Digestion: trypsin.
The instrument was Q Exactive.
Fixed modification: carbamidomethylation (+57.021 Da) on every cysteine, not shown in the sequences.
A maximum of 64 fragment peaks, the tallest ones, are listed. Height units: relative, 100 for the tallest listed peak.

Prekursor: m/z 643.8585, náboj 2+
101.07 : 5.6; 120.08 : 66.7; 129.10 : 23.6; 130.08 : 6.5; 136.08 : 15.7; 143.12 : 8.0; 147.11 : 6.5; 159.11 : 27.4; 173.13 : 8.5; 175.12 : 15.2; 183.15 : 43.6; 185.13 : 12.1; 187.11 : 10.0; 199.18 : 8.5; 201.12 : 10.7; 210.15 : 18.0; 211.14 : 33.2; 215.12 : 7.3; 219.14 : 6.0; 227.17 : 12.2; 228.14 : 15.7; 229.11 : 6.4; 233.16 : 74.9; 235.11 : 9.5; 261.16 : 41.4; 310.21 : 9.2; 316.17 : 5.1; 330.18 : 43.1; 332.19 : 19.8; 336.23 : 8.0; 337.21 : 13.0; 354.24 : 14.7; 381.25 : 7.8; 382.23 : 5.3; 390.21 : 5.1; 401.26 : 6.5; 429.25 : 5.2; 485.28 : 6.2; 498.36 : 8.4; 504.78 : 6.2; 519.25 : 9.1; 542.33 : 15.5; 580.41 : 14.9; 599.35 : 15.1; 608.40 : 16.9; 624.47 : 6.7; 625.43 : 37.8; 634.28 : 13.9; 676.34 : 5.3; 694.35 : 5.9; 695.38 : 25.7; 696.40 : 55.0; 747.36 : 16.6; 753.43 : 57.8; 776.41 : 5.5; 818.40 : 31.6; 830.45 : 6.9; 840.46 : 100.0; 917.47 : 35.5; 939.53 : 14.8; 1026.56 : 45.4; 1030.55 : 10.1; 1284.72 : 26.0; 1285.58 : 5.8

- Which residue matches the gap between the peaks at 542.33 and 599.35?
  The interval measures 57.02 and matches glycine (G), residue mass 57.02.

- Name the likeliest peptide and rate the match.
  LFSVSGPGPIGGAK, secure

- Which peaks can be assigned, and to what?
  147.11 y1, 332.19 y4, 542.33 y6, 599.35 y7, 696.40 y8, 753.43 y9, 840.46 y10, 939.53 y11, 1026.56 y12, 261.16 b2, 129.10 y1-H2O, 201.12 y2-NH3, 504.78 y12-H2O(2+), 330.18 b3-H2O, 429.25 b4-H2O, 233.16 a2, 183.15 PI-CO internal, 187.11 SV internal, 211.14 PI internal, 228.14 IGG internal, 235.11 FS internal, 120.08 imm. F